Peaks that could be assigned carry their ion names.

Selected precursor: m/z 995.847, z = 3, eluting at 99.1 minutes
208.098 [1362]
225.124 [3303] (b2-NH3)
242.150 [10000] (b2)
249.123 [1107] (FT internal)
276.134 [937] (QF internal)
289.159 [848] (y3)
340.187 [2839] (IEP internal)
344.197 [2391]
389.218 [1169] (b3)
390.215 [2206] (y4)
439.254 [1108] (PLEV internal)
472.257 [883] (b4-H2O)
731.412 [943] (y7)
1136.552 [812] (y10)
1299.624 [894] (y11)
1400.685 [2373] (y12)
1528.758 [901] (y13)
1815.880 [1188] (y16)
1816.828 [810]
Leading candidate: IQFTIEPLEVTADKTYEFENKVTGGR
ID confidence: 0.90
Mods: none; Calculated mass: 2984.5131 Da; Matched intensity: 87%; Bonds covered: 10 of 25; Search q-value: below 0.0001; Order taken from the database: I1-Q2, T4-V10, T11-D13, E17-E19, N20-V22, G24-R26

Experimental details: The sample analysed here came from Microbacterium sp. LEw-1055. Conditions of this sample: strain: Viu22. Peptides were produced with trypsin as the protease. What were the spectra measured on? Q Exactive HF.